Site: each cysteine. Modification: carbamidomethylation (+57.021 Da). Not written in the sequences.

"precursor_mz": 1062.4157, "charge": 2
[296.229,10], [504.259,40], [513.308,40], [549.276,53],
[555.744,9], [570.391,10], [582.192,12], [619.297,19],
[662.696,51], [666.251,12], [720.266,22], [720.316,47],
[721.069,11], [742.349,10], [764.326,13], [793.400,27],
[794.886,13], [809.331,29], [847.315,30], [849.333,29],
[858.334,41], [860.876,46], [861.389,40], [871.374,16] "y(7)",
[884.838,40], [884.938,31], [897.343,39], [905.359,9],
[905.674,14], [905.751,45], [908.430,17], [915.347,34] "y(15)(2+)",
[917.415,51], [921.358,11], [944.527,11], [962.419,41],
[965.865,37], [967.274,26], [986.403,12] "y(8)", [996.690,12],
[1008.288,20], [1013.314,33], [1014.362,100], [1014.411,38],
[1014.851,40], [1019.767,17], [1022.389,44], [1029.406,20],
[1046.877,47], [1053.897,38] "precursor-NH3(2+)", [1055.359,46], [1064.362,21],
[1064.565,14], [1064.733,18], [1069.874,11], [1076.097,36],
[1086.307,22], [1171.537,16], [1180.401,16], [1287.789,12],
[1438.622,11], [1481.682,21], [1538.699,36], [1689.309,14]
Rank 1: FFDANY(+79.97)DGKDY(+79.97)DPVAAR (prob. 90%)
Formula: C89H124N22O35P2
Mass error: +4.4 ppm
Bond coverage: 3 of 16
Protein match: Microtubule-associated protein RP/EB family member 1 (MAPRE1, Q15691)
Location: 114-130
Protein's organism: Homo sapiens
Measured neutral mass: 2122.817 Da

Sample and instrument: Taxonomy: Homo sapiens. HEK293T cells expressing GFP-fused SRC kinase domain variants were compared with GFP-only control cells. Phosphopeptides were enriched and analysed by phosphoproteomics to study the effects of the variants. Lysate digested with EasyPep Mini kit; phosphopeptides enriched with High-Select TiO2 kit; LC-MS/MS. Conditions of this sample: strain: HEK293T; material: cell lysate; extract: TiO2 phosphopeptide enrichment. The proteins had been digested by trypsin.